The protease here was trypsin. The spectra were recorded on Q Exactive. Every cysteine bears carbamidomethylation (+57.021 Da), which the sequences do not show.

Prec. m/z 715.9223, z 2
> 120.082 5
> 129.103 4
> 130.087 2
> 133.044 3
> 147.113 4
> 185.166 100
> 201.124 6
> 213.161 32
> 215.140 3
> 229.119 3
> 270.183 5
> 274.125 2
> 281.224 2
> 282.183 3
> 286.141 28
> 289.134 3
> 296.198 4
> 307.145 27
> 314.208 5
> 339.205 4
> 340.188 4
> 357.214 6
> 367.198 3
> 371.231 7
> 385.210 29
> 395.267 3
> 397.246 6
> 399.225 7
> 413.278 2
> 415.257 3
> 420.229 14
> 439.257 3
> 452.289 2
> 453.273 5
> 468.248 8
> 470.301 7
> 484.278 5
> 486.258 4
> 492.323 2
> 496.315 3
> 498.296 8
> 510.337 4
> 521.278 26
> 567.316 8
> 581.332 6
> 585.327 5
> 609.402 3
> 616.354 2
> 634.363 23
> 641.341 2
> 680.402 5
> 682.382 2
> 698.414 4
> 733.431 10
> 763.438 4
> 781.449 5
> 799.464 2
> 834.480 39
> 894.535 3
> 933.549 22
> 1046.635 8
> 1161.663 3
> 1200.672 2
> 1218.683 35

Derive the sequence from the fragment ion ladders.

Precursor (2+) at m/z 715.9223: neutral mass 1429.830 Da.

y series (read from the C-terminus; start 19.018, water plus a proton):
y1 147.113: +128.095 = K
y2 307.145: +160.032 = C(+57.02)
y3 420.229: +113.084 = L/I
y4 521.278: +101.049 = T
y5 634.363: +113.085 = L/I
y6 733.431: +99.068 = V
y7 834.480: +101.049 = T
y8 933.549: +99.069 = V
y9 1046.635: +113.086 = L/I
y10 1161.663: +115.028 = D
y11 1218.683: +57.020 = G
From the final y ion to the full peptide (MH+): 212.15 = maybe L/I + V; order not shown

b series (read from the N-terminus; start 1.007, a proton):
b2 213.161: +212.154 = maybe L/I + V; order not shown
b3 270.183: +57.022 = G
b4 385.210: +115.027 = D
b5 498.296: +113.086 = L/I
b7 698.414: +200.118 = maybe L/I + S, or T + V; order not shown

The steps fix (212.154 Da)GDLVTVLTLCK, where a mass stands for residues that they leave open. Any L could be I.

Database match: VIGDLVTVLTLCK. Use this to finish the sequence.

212.154 Da is VI, whose residues add up to 212.152.
Total: 1429.821 Da calculated, 1429.830 Da from the precursor.

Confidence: 99%
Peak annotations: 185.166: a2, 834.480: y7, 1218.683: y11, 213.161: b2, 385.210: b4, 286.141: int(IGD), 307.145: y2, 521.278: y4, 634.363: y5, 933.549: y8, 420.229: y3, 733.431: y6, 1046.635: y9, 498.296: b5, 470.301: a5, 399.225: int(IGDL), 581.332: y10(2+), 201.124: int(VT), 357.214: a4, 680.402: b7-H2O, 270.183: b3, 314.208: int(LVT), 147.113: y1, 129.103: y1-H2O, 698.414: b7, 296.198: int(LVT-H2O), 1161.663: y10, 289.134: y2-H2O, 133.044: C(cam) immonium, 415.257: int(TVLT), 367.198: b4-H2O, 215.140: int(LT), 229.119: int(DL), 274.125: int(LC), 1200.672: y11-H2O, 413.278: int(LVTV), 130.087: y1-NH3, 616.354: y5-H2O